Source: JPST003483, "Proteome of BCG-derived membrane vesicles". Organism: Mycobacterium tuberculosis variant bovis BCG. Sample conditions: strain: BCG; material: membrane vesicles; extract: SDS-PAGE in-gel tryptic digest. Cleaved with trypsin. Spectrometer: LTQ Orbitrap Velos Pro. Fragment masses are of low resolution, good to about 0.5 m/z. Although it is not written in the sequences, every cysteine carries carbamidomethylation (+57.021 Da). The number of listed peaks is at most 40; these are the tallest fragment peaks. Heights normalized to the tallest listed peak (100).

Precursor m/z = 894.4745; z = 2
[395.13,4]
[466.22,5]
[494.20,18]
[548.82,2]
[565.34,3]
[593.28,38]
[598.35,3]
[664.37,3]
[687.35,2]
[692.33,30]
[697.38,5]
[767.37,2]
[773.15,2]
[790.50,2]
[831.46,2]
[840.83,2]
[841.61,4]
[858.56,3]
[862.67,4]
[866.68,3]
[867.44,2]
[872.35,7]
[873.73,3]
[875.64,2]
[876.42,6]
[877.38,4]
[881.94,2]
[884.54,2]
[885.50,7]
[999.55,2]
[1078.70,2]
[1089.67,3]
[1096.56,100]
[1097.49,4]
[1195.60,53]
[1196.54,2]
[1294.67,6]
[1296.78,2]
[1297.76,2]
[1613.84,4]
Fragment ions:
687.35	y6
999.55	y9 +NPT
1096.56	y10 +P
548.82	y10^2+
1195.60	y11 +V
598.35	y11^2+
1294.67	y12 +V
697.38	y13^2+ +V
790.50	y14^2+ +W
395.13	b3 +[Gln->pyro-Glu]-QPW
494.20	b4 +V
593.28	b5 +V
692.33	b6 +V
1613.84	b15
466.22	a4
565.34	a5
664.37	a6
1097.49	y10 isotope
1196.54	y11 isotope
Best hit: [Gln->pyro-Glu]-QPWVVVPNPTGDQLVR
Probability: 99%
Modifications: cyclisation to pyroglutamate on the N-terminus | Intensity explained: 81% | Cleavages seen: 8 of 15 | Precursor neutral mass: 1786.934 Da